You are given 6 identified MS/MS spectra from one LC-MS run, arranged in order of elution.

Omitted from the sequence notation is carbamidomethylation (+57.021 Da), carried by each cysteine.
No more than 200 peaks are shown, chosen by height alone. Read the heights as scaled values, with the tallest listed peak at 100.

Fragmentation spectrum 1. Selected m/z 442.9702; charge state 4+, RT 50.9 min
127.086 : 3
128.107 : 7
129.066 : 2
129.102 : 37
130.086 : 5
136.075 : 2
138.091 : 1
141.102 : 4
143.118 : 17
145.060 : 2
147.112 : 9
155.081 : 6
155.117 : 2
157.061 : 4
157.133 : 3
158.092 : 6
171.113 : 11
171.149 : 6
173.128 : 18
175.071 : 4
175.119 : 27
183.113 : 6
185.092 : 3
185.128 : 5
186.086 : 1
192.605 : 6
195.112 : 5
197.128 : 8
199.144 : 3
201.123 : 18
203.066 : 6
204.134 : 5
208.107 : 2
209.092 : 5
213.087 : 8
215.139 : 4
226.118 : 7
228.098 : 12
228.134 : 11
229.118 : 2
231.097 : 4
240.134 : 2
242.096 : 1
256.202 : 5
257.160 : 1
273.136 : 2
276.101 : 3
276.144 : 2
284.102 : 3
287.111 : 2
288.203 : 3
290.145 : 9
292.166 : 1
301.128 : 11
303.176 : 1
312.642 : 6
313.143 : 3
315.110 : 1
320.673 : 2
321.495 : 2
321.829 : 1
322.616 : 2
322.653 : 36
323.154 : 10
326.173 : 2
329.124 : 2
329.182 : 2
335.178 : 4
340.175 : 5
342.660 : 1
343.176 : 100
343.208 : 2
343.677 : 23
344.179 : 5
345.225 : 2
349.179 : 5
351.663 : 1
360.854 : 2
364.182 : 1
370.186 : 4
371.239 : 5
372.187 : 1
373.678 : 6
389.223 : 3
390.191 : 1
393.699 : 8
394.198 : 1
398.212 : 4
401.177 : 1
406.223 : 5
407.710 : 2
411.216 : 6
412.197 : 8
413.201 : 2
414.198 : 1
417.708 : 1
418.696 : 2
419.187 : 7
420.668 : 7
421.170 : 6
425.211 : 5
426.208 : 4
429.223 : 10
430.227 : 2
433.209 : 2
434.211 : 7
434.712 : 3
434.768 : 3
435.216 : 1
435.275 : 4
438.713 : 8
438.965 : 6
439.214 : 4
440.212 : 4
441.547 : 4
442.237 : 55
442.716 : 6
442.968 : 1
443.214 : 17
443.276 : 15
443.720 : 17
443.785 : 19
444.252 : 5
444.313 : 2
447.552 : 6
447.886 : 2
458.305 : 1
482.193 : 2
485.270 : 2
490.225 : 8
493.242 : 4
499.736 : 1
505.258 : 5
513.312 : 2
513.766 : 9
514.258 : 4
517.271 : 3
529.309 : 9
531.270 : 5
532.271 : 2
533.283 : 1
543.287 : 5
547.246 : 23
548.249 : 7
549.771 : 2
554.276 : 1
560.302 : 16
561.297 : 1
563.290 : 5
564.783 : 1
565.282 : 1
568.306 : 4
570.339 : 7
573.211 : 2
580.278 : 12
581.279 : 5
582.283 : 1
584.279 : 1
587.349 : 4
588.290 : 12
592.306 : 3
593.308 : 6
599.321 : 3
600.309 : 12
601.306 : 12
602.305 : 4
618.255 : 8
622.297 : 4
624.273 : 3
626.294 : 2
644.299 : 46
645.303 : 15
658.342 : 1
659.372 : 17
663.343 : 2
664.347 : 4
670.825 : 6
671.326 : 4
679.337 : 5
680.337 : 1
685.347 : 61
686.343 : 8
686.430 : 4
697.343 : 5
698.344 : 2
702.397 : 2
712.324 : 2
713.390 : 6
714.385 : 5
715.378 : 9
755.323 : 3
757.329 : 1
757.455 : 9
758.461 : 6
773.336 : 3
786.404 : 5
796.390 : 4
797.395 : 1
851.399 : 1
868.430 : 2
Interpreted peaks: y1 at 175.119 | y2 at 290.145 | y3 at 419.187 | y4 at 490.225 | y5 at 547.246 | y6 at 644.299 | y6++ at 322.653 | y7 at 773.336 | y10++ at 564.783 | y11++ at 622.297 | y12++ at 670.825 | y12+++ at 447.552 | y13+++ at 493.242 | b2 at 292.166 | b3 at 429.223 | b7 at 868.430 | b9++ at 563.290 | y1-NH3 at 158.092 | y3-H2O at 401.177 | y6-H2O at 626.294 | y7-H2O at 755.323 | b3-H2O at 411.216 | b3-NH3 at 412.197 | b5-NH3 at 624.273 | b5-NH3++ at 312.642 | b7-NH3 at 851.399 | b7-NH3++ at 426.208 | b9-H2O++ at 554.276 | precursor-NH3++++ at 438.713 | precursor++++ at 442.968 | int. PGA at 226.118 | int. PDI at 326.173 | int. NKE at 372.187 | int. PDIN at 440.212 | int. INKE at 485.270 | int. PDINK at 568.306 | imm(Y) at 136.075 | b5-NH3++ 13C at 313.143 | y6++ 13C at 323.154 | b3-NH3 13C at 413.201 | b3 13C at 430.227 | precursor-NH3++++ 13C at 438.965 | precursor-NH3++++ 13C2 at 439.214 | y12+++ 13C at 447.886 | y5 13C at 548.249 | y10++ 13C at 565.282 | y6 13C at 645.303 | y12++ 13C at 671.326
First choice: KYHPDINKEPGAEDR (99%)

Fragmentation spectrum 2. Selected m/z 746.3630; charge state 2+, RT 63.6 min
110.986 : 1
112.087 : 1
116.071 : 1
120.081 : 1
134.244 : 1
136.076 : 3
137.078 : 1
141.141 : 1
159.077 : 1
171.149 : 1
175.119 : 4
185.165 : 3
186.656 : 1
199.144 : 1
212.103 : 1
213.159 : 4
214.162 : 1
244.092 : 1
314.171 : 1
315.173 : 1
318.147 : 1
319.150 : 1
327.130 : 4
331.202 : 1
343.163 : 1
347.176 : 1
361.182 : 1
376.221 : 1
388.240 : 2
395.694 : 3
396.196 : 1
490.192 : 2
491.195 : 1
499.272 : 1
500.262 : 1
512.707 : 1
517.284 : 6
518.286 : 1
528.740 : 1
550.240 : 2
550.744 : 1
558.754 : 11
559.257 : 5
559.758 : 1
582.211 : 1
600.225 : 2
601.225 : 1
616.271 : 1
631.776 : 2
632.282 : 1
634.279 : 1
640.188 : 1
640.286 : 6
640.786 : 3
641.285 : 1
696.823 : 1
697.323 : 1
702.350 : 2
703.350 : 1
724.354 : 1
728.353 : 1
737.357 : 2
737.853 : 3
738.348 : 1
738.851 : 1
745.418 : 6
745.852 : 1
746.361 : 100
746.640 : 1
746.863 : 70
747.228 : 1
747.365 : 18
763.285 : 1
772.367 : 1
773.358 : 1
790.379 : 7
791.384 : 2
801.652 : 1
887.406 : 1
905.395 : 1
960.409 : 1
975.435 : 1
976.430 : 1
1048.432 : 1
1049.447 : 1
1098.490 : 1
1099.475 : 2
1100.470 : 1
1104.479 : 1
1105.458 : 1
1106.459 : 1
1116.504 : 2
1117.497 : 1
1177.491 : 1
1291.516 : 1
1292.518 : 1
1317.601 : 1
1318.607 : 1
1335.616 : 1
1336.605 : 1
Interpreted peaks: y1 at 175.119 | y3 at 388.240 | y4 at 517.284 | y7 at 790.379 | y7++ at 395.694 | y8 at 905.395 | y10 at 1116.504 | y10++ at 558.754 | y11++ at 640.286 | y12++ at 696.823 | b2 at 213.159 | b3 at 376.221 | b6 at 702.350 | b9 at 975.435 | b10 at 1104.479 | b12 at 1317.601 | y4-H2O at 499.272 | y4-NH3 at 500.262 | y7-H2O at 772.367 | y7-NH3 at 773.358 | y8-H2O at 887.406 | y10-H2O at 1098.490 | y10-NH3 at 1099.475 | y10-NH3++ at 550.240 | y11-NH3++ at 631.776 | a2 at 185.165 | precursor-H2O++ at 737.357 | precursor-NH3++ at 737.853 | precursor++ at 746.361 | int. GT at 159.077 | int. PN at 212.103 | int. PND at 327.130 | int. YPND at 490.192 | int. PNDGTD at 600.225 | imm(R-NH3) at 112.087 | imm(Y) at 136.076 | imm(Y) 13C at 137.078 | b2 13C at 214.162 | y7++ 13C at 396.196 | int. YPND 13C at 491.195 | y4 13C at 518.286 | y10-NH3++ 13C at 550.744 | y10++ 13C at 559.257 | y10++ 13C2 at 559.758 | int. PNDGTD 13C at 601.225 | y11-NH3++ 13C at 632.282 | y11++ 13C at 640.786 | y11++ 13C2 at 641.285 | y12++ 13C at 697.323 | b6 13C at 703.350 | precursor++ 13C at 746.863 | precursor++ 13C2 at 747.365 | y7 13C at 791.384 | b9 13C at 976.430 | y10-NH3 13C at 1100.470 | b12 13C at 1318.607
First choice: VLYPNDGTDEGRR (99%)

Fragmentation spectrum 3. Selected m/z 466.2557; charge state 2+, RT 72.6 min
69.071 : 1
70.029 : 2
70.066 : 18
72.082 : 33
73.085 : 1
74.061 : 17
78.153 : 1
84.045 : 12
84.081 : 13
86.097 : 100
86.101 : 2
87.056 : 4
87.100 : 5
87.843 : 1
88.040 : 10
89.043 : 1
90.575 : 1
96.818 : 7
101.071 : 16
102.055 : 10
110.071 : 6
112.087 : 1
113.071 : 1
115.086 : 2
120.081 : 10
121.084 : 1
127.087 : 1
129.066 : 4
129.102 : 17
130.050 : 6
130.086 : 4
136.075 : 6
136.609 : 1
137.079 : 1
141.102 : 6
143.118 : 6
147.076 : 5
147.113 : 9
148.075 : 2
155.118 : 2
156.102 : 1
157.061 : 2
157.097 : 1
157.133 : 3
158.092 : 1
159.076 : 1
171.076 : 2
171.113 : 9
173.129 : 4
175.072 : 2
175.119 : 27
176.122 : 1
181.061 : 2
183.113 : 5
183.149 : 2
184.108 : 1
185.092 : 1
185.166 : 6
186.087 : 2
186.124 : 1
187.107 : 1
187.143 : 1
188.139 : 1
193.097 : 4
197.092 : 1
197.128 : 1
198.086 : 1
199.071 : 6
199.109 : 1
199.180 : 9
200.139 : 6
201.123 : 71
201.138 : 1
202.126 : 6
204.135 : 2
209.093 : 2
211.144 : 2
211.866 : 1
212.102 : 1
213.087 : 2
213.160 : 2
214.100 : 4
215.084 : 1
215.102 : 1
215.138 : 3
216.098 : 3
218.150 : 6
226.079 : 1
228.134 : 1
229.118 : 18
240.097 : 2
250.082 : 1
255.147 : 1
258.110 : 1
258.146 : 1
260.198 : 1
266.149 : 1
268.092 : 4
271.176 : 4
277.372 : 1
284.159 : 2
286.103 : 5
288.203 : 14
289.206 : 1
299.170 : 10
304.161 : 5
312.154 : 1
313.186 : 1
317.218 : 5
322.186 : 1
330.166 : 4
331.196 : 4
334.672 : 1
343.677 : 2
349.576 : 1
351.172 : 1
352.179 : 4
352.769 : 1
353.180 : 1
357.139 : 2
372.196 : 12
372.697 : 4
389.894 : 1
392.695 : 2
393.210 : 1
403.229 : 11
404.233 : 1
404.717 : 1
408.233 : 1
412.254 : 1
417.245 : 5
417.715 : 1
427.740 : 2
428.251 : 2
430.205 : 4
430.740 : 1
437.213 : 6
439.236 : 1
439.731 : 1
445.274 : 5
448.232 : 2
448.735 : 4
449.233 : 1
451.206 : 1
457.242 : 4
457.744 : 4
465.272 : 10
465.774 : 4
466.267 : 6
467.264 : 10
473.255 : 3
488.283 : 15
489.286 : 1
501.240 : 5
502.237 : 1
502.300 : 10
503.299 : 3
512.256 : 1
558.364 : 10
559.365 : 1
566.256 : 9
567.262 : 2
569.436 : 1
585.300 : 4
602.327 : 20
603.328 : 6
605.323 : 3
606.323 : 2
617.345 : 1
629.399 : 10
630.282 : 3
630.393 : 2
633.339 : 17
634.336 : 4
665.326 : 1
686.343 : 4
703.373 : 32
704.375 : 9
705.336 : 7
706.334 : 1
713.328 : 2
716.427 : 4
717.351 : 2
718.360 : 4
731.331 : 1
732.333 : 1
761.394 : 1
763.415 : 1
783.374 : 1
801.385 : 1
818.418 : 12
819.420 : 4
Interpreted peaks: y1 at 175.119 | y2 at 304.161 | y3 at 403.229 | y4 at 502.300 | y5 at 633.339 | y6 at 761.394 | y7 at 818.418 | b2 at 171.113 | b3 at 299.170 | y1-NH3 at 158.092 | y6-H2O++ at 372.196 | y7-NH3 at 801.385 | b5-NH3 at 512.256 | a2 at 143.118 | a3 at 271.176 | imm(V) at 72.082 | imm(E-H2O) at 84.045 | imm(L/I) at 86.097 | imm(Q) at 101.071 | imm(E) at 102.055 | imm(R-NH3) at 112.087 | imm(V) 13C at 73.085 | imm(L/I) 13C at 87.100 | y1 13C at 176.122 | y6-H2O++ 13C at 372.697 | y3 13C at 404.233 | y7 13C at 819.420
First choice: LGQMVVER (99%)

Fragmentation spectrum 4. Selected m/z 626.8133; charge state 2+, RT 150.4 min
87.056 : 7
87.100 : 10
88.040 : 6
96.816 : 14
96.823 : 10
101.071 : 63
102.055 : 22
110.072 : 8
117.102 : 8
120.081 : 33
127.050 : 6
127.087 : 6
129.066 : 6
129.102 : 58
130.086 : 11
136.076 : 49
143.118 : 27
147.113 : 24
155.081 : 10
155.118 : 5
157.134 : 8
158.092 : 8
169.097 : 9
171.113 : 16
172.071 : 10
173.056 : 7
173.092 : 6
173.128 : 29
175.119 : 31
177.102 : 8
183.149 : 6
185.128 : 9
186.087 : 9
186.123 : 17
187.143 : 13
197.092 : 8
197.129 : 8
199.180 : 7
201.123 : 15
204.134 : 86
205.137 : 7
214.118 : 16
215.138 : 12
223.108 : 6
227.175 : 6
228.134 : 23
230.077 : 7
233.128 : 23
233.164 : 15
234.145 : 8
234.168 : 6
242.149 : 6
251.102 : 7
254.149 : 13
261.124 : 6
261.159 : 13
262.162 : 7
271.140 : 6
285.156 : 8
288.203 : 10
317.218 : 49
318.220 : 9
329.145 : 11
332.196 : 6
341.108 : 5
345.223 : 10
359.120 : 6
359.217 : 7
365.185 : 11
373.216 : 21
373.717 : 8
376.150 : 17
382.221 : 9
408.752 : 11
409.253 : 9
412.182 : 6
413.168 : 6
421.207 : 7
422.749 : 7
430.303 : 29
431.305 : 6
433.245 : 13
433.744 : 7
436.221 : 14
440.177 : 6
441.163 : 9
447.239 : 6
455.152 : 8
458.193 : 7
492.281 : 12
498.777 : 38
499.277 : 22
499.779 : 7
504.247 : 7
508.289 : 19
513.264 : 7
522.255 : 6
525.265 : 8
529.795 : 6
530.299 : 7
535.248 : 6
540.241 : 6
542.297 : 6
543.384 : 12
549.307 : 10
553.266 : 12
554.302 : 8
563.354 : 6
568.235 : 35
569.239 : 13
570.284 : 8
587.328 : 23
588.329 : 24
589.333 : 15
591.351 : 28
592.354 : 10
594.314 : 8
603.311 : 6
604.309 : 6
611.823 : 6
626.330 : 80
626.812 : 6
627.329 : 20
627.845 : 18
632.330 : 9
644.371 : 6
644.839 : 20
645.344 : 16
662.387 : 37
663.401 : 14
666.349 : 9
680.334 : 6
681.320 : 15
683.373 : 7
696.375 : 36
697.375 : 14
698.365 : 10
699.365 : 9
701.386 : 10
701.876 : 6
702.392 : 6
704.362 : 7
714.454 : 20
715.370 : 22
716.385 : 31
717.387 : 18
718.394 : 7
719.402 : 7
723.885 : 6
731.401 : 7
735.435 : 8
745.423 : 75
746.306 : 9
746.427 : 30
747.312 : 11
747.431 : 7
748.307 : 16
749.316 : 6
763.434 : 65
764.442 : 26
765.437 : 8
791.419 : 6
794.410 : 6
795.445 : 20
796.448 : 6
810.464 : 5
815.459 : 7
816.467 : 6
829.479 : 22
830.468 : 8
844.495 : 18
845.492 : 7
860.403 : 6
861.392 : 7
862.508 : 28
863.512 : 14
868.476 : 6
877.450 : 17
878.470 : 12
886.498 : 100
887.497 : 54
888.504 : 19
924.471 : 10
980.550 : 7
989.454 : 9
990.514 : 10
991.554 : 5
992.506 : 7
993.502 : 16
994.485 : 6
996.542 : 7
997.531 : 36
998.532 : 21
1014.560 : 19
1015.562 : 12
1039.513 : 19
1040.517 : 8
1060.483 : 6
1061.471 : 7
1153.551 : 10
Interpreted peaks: y1 at 147.113 | y2 at 234.145 | y3 at 365.185 | y4 at 436.221 | y5 at 549.307 | y6 at 696.375 | y7 at 795.445 | y9 at 1039.513 | y10 at 1153.551 | b2 at 214.118 | b3 at 329.145 | b4 at 458.193 | y1-H2O at 129.102 | y1-NH3 at 130.086 | b2-NH3 at 197.092 | b4-H2O at 440.177 | b4-NH3 at 441.163 | a2 at 186.123 | precursor++ at 626.812 | imm(N) at 87.056 | imm(D) at 88.040 | imm(E) at 102.055 | imm(F) at 120.081 | y6 13C at 697.375 | y7 13C at 796.448 | y9 13C at 1040.517
First choice: VNDEVFLAMSK (90%)

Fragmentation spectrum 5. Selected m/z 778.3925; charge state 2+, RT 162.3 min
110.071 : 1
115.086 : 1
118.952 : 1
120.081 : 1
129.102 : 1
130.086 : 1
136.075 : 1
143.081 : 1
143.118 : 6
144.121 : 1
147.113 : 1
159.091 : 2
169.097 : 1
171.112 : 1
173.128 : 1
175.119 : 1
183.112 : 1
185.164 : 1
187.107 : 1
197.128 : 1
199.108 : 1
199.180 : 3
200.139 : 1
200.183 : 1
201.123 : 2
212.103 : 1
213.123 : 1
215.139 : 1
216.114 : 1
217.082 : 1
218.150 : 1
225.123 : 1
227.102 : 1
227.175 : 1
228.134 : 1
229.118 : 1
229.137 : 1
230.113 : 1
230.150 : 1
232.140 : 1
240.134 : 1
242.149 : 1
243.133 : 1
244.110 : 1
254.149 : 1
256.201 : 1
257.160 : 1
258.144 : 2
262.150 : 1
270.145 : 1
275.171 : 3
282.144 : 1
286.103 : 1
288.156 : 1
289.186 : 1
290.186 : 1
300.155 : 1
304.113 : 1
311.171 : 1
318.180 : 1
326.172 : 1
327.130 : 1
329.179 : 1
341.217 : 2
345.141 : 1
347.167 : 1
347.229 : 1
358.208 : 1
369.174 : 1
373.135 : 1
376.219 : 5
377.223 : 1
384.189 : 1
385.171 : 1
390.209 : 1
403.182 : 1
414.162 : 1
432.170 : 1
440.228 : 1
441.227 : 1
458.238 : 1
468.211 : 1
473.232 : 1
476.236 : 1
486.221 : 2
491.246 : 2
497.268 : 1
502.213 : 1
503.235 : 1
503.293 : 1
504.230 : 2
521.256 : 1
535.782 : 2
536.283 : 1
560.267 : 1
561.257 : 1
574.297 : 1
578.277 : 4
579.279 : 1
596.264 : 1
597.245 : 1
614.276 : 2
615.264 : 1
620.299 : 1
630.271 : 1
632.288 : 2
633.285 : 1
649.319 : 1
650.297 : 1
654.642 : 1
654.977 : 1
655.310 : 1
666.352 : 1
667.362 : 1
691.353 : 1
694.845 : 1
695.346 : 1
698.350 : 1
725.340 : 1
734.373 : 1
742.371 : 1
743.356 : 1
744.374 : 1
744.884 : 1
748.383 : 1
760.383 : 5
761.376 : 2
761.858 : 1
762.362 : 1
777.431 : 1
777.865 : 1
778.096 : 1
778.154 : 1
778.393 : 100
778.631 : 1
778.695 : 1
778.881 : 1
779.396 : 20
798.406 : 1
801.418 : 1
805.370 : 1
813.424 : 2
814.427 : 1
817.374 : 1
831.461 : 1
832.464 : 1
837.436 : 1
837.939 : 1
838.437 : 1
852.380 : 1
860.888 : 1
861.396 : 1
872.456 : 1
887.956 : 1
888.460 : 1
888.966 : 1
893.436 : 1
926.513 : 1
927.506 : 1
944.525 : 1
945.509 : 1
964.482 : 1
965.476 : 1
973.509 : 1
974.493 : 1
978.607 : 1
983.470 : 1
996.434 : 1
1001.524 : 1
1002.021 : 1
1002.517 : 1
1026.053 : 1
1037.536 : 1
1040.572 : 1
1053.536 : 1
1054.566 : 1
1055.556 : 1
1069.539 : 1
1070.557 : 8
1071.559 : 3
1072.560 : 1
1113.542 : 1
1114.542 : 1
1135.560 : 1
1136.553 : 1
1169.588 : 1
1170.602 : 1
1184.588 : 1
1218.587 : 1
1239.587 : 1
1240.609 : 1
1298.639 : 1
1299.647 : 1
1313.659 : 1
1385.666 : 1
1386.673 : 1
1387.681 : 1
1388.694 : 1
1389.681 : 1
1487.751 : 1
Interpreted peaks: y1 at 175.119 | y2 at 232.140 | y3 at 347.167 | y5 at 574.297 | y7 at 801.418 | y8 at 872.456 | y9 at 973.509 | y10 at 1070.557 | y10++ at 535.782 | y12 at 1313.659 | b2 at 243.133 | b3 at 300.155 | y10-NH3 at 1053.536 | b2-H2O at 225.123 | b3-H2O at 282.144 | b8-NH3 at 852.380 | b9-H2O at 964.482 | b9-NH3 at 965.476 | a2 at 215.139 | precursor++ at 778.393 | imm(W) at 159.091 | y10++ 13C at 536.283 | y10 13C at 1071.559 | y10 13C2 at 1072.560
First choice: ELGWPTANLQVDGR (90%)

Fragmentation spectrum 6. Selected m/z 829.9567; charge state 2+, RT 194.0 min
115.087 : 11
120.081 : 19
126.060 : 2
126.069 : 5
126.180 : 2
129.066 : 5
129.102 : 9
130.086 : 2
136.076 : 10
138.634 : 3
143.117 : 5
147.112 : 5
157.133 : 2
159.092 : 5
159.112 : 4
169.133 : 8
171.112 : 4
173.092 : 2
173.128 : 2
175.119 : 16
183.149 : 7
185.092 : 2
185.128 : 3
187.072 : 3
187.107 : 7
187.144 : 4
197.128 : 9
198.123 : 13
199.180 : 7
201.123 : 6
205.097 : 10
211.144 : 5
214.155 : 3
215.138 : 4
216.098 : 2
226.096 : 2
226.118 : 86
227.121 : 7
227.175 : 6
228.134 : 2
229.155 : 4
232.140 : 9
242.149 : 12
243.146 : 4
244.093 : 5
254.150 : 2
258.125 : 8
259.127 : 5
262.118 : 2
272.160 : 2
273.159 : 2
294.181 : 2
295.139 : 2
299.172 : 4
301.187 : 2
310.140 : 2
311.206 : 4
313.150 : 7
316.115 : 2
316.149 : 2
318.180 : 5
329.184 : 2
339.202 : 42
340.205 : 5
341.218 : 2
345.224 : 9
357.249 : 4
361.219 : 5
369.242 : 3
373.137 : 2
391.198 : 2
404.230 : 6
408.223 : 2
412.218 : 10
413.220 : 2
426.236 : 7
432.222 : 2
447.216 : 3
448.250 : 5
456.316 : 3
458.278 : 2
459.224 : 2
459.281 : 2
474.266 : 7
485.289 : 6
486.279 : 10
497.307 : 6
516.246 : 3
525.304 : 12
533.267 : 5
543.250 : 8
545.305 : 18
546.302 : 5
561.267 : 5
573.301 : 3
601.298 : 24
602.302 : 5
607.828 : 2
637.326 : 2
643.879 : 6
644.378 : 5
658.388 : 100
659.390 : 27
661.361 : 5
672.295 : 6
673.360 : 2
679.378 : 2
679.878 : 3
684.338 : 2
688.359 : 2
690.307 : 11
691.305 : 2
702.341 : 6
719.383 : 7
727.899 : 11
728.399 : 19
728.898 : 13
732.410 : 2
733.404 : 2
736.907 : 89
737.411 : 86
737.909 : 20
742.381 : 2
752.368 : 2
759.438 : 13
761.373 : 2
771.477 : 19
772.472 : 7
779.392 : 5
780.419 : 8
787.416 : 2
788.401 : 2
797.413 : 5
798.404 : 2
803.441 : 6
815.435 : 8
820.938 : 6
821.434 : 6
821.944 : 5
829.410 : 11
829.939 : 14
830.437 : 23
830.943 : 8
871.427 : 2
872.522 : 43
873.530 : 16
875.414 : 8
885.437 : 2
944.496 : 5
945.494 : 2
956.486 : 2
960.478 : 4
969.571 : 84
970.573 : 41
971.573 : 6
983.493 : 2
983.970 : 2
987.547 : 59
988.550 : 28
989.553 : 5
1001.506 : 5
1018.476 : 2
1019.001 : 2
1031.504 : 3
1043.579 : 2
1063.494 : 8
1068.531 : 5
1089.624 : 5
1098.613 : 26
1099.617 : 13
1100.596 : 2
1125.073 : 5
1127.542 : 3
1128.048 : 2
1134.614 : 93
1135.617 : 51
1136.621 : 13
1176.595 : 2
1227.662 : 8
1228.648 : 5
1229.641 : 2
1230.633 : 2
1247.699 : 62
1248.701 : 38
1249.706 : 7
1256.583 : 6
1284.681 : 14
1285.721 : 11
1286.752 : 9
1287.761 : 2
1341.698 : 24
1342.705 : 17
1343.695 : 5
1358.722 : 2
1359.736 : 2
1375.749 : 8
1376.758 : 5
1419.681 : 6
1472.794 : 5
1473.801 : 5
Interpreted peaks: y1 at 175.119 | y3 at 361.219 | y4 at 448.250 | y6 at 658.388 | y7 at 771.477 | y8 at 872.522 | y9 at 987.547 | y10 at 1134.614 | y11 at 1247.699 | y12 at 1375.749 | y13++ at 736.907 | y14++ at 780.419 | b2 at 187.107 | b4 at 412.218 | b5 at 525.304 | y12-NH3 at 1358.722 | y12-H2O++ at 679.378 | y13-H2O++ at 727.899 | y13-NH3++ at 728.399 | b8-NH3 at 871.427 | a2 at 159.112 | a5 at 497.307 | int. LS-CO at 173.128 | int. LP-CO at 183.149 | int. SP at 185.092 | int. TL-CO at 187.144 | int. TL-H2O at 197.128 | int. PQ-CO at 198.123 | int. LS at 201.123 | int. LP at 211.144 | int. QL-CO at 214.155 | int. TL at 215.138 | int. PQ at 226.118 | int. QL at 242.149 | int. SPQ-H2O at 295.139 | int. SPQ at 313.150 | int. PQL at 339.202 | int. SPQL at 426.236 | int. PQLFD at 601.298 | int. PQLFDT at 702.341 | imm(F) at 120.081 | int. PQ 13C at 227.121 | int. PQL 13C at 340.205 | b4 13C at 413.220 | int. PQLFD 13C at 602.302 | y6 13C at 659.390 | y12-H2O++ 13C at 679.878 | y13-NH3++ 13C at 728.898 | y13++ 13C at 737.411 | y13++ 13C2 at 737.909 | y8 13C at 873.530 | y9 13C at 988.550 | y9 13C2 at 989.553 | y10 13C at 1135.617 | y10 13C2 at 1136.621 | y11 13C at 1248.701 | y11 13C2 at 1249.706 | y12-NH3 13C at 1359.736 | y12 13C at 1376.758
First choice: VSPQLFDTLPLSSVR (99%)

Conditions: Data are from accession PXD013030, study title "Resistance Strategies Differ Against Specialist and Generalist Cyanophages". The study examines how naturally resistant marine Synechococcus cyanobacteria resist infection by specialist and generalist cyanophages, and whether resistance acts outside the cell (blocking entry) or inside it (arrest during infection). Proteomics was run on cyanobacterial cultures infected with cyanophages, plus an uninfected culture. The protease here was trypsin. Mass spectrometer: Q Exactive. Fragmentation method: HCD.